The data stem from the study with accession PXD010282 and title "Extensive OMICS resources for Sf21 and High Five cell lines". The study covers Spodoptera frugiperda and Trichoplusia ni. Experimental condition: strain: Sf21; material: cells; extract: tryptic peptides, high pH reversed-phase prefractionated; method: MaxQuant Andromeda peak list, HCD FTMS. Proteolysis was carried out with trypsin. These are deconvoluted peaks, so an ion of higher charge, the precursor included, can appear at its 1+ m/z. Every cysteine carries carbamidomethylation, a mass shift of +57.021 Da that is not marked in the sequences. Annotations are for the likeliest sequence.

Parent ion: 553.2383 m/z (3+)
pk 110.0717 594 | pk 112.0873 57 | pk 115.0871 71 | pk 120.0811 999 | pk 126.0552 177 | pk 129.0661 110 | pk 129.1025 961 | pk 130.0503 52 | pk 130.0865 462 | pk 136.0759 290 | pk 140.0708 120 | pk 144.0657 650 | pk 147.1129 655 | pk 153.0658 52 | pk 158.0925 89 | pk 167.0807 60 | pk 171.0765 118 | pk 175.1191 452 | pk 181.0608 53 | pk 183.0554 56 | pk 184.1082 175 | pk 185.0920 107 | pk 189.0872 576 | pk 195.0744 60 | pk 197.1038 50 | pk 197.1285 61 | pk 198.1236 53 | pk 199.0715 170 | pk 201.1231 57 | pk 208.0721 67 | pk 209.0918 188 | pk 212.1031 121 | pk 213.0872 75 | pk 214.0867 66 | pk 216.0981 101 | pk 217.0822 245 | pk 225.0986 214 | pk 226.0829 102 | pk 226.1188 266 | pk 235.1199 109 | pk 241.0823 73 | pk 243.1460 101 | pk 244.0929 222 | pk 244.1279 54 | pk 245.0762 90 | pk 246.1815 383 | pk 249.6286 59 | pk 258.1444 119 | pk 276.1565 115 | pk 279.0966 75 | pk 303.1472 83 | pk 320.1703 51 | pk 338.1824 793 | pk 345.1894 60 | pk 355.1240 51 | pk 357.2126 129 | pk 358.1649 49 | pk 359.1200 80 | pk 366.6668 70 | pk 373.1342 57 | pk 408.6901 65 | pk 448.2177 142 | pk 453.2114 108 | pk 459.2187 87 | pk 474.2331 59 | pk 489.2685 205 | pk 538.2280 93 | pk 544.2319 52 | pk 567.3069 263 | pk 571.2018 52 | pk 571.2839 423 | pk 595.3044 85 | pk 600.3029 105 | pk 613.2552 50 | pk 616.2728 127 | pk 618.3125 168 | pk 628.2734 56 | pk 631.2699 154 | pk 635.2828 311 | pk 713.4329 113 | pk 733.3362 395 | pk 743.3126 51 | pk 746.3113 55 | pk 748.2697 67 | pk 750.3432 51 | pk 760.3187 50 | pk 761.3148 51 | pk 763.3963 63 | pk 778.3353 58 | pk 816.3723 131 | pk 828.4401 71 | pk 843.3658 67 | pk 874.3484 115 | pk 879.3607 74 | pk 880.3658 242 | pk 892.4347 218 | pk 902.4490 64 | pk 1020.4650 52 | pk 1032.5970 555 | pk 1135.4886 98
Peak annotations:
120.08 → immonium F
129.10 → y1-H2O
130.09 → y1-NH3
147.11 → y1
189.09 → a2
199.07 → b2-H2O
217.08 → b2
246.18 → y2
355.12 → internal ENE-H2O
357.21 → y3-H2O
358.16 → y6-H2O++
359.12 → internal DEN
373.13 → internal ENE
448.22 → internal KDGF
459.22 → b4
489.27 → y4
600.30 → y5-H2O
613.26 → b6-H2O
618.31 → y5
631.27 → b6
733.34 → y6
750.34 → a7
760.32 → b7-H2O
761.31 → b7-NH3
778.34 → b7
816.37 → y7-CH4SO
880.37 → y7
1020.47 → y9-CH4SO
1135.49 → y10-CH4SO
Top hit: DTNKDGFM(+15.99)DENEVK
ID confidence: confident
Mods: oxidation on M8
Formula: C67H104N18O29S
Theoretical neutral mass: 1656.6937 Da
Share of listed intensity explained: 41%
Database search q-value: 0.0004
Stretches of unproven order: D1-T2, N3-K4, D5-G6, N11-E12